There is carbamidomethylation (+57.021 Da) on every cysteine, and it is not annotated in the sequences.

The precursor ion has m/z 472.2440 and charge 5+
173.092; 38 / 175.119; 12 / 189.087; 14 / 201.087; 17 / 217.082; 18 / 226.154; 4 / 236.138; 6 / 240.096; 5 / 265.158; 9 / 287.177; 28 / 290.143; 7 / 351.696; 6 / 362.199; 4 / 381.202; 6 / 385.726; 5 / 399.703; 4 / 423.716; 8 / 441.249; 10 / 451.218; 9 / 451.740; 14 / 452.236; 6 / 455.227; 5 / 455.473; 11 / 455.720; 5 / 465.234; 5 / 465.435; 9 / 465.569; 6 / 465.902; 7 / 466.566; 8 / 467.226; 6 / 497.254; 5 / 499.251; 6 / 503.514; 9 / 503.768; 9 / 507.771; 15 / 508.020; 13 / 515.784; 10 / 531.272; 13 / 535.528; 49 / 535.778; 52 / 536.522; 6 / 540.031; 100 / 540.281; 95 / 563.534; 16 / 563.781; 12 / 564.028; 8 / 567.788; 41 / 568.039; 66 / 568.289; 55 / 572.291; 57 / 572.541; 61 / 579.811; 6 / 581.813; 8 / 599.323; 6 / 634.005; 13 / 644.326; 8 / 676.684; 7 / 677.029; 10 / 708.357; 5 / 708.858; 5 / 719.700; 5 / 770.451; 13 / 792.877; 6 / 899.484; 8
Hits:
#1 AEEQARKEQEQKAEEERIR (0.99)
Chemical formula: C95H161N33O37 | Monoisotopic mass: 2356.1731 Da | Matched intensity: 16% | Bonds covered: 11 of 18 | Source protein: Spliceosome-associated protein CWC15 homolog (CWC15, Q9P013) | Protein positions: 141-159 | Protein's organism: Homo sapiens | Neutral mass: 2356.184 Da | Order taken from the database: A1-E2, A5-E8, A13-E14, E16-I18
Marked peaks:
m/z 173.092: a2
m/z 175.119: y1
m/z 201.087: b2
m/z 287.177: y4²⁺
m/z 351.696: y5²⁺
m/z 451.740: y7²⁺
m/z 515.784: y8²⁺
m/z 579.811: y9²⁺
m/z 634.005: y15³⁺
m/z 644.326: y10²⁺
m/z 676.684: y16³⁺
m/z 708.357: y11²⁺
m/z 708.858: y11²⁺ 13C
m/z 719.700: y17³⁺

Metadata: The sample was obtained from Homo sapiens. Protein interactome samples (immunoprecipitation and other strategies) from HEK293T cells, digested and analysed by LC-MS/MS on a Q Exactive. Sample conditions: strain: HEK293T; material: cells. The enzyme used for digestion was trypsin. The method of fragmentation was HCD.